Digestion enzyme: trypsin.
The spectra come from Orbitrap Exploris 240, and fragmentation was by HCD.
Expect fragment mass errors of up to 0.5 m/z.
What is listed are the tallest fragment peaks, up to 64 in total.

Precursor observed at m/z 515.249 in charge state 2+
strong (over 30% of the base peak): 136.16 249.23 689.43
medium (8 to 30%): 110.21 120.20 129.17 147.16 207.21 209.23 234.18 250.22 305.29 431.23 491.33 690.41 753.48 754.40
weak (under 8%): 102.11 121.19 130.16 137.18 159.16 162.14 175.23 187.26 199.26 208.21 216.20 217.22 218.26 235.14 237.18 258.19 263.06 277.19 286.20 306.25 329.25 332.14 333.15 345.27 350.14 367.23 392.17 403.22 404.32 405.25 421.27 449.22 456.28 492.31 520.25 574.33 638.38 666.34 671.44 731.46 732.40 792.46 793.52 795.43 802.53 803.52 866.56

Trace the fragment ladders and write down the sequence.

The precursor is at m/z 515.249, its charge is 2+, and its neutral mass is 1028.483 Da.

The y-ion series, read from the C-terminus, with a start of 19.018 (water plus a proton):
y1 147.16: +128.14 = K/Q
y2 234.18: +87.02 = S
y3 305.29: +71.11 = A
y4 404.32: +99.03 = V
y5 491.33: +87.01 = S
y6 638.38: +147.05 = a mass that would fit F, or M(+15.99)
y7 753.48: +115.10 = D
y8 866.56: +113.08 = L/I
What is left from the last y ion to MH+: 162.93 = Y

b series, read from the N-terminus, beginning at a proton (1.007):
b2 277.19: +276.18 = tentatively E + F, or E + M(+15.99), or L/I + Y, order unknown
b3 392.17: +114.98 = D

Combined: YLD[gap 147.05]SVAS(K/Q). These steps give only the mass of each gap. I and L are not distinguished.

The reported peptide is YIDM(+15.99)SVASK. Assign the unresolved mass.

The gap of 147.05 is M(+15.99), calculated 147.035.
The peptide's calculated mass is 1028.485 Da.

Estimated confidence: very high, 99%
Ion assignments: 129.17: y1-H2O, 147.16: y1, 216.20: y2-H2O, 234.18: y2, 249.23: a2, 277.19: b2, 305.29: y3, 392.17: b3, 404.32: y4, 405.25: y4 M+1, 491.33: y5, 492.31: y5 M+1, 638.38: y6, 753.48: y7, 754.40: y7 M+1, 866.56: y8